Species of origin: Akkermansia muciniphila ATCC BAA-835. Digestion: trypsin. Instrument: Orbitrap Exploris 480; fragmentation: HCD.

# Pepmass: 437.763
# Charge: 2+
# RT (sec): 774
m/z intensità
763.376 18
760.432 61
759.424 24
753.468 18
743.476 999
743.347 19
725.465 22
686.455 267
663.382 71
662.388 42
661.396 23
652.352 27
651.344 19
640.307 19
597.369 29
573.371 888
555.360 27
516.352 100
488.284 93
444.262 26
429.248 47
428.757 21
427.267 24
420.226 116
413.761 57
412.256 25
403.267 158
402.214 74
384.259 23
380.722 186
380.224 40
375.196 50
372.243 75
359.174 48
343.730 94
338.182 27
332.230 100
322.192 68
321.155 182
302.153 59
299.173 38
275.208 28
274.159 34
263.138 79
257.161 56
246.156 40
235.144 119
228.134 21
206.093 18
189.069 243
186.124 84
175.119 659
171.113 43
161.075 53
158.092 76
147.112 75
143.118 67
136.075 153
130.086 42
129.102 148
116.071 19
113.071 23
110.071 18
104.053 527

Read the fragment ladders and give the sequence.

A precursor at m/z 437.763 with charge 2+ means a neutral mass of 873.511 Da.

Stepping through the y ions from the C-terminus, beginning from water plus a proton (19.018):
y1 147.112: +128.094 = K
y2 275.208: +128.096 = K
y3 332.230: +57.022 = G
y4 403.267: +71.037 = A
y5 516.352: +113.085 = L/I
y6 573.371: +57.019 = G
y7 686.455: +113.084 = L/I
y8 743.476: +57.021 = G
MH+ minus the last y ion: 131.04 = M

b ladder from the N-terminus, baseline proton = 1.007:
b2 189.069: +188.062 = perhaps G + M, or S + T (order unknown)
b3 302.153: +113.084 = L/I
b4 359.174: +57.021 = G

For the matched peptide, MGIGLAGKK, the calculated mass is 873.511 Da. The steps do not tell L from I, so the letters chosen there are not shown by the ladders.

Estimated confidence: 99%
Annotated peaks: 743.476 [y8] | 573.371 [y6] | 104.053 [imm. M] | 686.455 [y7] | 189.069 [b2] | 403.267 [y4] | 129.102 [y1-H2O] | 332.230 [y3] | 516.352 [y5] | 343.730 [y7 2+] | 186.124 [int GK] | 147.112 [y1] | 372.243 [y8 2+] | 143.118 [int GI-CO] | 302.153 [b3] | 257.161 [int AGK] | 161.075 [a2] | 359.174 [b4] | 429.248 [parent-NH3 2+] | 171.113 [int GI] | 130.086 [y1-NH3] | 299.173 [int GLAG] | 274.159 [a3] | 275.208 [y2] | 228.134 [int GIG] | 428.757 [parent-H2O 2+]